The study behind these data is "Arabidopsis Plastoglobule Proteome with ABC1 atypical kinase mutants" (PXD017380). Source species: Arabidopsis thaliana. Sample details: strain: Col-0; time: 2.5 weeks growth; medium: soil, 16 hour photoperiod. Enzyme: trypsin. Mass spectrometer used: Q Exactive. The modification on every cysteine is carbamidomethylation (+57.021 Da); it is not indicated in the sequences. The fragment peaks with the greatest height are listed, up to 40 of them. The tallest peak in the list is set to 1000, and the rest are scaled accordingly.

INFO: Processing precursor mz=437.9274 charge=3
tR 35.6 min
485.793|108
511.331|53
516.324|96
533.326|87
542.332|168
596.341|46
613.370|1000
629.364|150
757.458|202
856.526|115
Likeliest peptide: DIINVKP[Oxidation]LIDR
Estimated confidence: 0.70
Close rivals: another sequence or form (0.30)
Neutral mass: 1310.760 Da
Assigned peaks:
* 485.793 = y8++
* 516.324 = y4
* 533.326 = y9-H2O++
* 542.332 = y9++
* 629.364 = y5
* 757.458 = y6
* 856.526 = y7